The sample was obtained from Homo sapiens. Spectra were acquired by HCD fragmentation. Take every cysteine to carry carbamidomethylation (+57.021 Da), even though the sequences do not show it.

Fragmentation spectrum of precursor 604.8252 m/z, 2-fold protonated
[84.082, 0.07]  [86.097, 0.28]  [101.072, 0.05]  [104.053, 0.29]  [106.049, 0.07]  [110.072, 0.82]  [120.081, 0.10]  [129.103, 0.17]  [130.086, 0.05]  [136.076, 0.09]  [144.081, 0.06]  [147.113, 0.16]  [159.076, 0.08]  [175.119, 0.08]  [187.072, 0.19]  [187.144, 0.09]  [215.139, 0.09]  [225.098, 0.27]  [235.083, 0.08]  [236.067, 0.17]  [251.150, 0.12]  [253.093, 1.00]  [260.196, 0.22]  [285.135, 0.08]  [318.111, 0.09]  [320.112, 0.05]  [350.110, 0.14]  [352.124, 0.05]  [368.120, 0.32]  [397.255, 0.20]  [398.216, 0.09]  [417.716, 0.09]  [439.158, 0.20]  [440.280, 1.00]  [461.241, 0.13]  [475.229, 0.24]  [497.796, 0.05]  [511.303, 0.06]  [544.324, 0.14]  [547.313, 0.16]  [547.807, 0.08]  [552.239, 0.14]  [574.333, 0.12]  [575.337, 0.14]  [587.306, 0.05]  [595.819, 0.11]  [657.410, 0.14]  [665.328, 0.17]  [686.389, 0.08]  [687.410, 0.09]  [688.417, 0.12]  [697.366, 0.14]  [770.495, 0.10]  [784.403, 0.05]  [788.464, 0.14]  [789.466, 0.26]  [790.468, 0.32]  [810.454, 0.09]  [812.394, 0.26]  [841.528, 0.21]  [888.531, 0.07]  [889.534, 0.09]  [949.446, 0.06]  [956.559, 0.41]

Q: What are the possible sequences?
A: DHDALLFHLK
Est. probability: 99%

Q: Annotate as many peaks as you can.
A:
immonium K-NH3	84.082
immonium L/I	86.097
immonium H	110.072
immonium F	120.081
y1-H2O	129.103
y1-NH3	130.086
y1	147.113
int. DA-CO	159.076
int. DA	187.072
a2	225.098
b2-H2O	235.083
int. HL	251.150
b2	253.093
y2	260.196
int. FH	285.135
b3-H2O	350.110
b3	368.120
y3	397.255
int. LFH	398.216
b4	439.158
b8++	475.229
int. LLFH	511.303
y4	544.324
y9++	547.313
b5	552.239
parent-H2O++	595.819
y5	657.410
b6	665.328
y6	770.495
a7	784.403
b7	812.394
y7	841.528
b8	949.446
y8	956.559

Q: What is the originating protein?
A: Asialoglycoprotein receptor 2 (ASGR2, P07307), residues 142 to 151.

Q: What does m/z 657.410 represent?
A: The peak at m/z 657.410 comes from y5, that is, the last 5 residues (LFHLK), charge 1+.